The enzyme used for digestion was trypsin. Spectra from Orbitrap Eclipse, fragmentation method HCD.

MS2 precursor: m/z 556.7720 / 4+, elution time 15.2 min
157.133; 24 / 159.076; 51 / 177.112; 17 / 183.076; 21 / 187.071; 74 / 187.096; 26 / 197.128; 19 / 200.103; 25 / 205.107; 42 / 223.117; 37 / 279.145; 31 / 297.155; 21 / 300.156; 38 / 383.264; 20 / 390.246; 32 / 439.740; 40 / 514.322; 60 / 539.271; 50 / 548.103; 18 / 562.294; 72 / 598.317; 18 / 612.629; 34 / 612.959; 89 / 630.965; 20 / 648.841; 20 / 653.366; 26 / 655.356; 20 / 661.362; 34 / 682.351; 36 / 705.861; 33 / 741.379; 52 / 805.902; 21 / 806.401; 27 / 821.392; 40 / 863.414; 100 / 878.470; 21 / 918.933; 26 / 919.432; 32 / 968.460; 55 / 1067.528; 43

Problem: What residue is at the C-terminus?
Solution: R = arginine.

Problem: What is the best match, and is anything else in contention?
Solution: GELAQDEANTKVFC(cam)VGDKSR
Estimated probability: 0.99

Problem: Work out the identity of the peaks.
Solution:
159.076 a2
187.071 b2
200.103 AQ internal
300.156 b3
390.246 y3
562.294 y5
598.317 y10(2+)
648.841 y11(2+)
661.362 y6
705.861 y12(2+)
741.379 y13(2+)
805.902 y14(2+)
806.401 y14(2+)+i
821.392 y7
863.414 y15(2+)
918.933 y16-NH3(2+)
919.432 y16-NH3(2+)+i
968.460 y8
1067.528 y9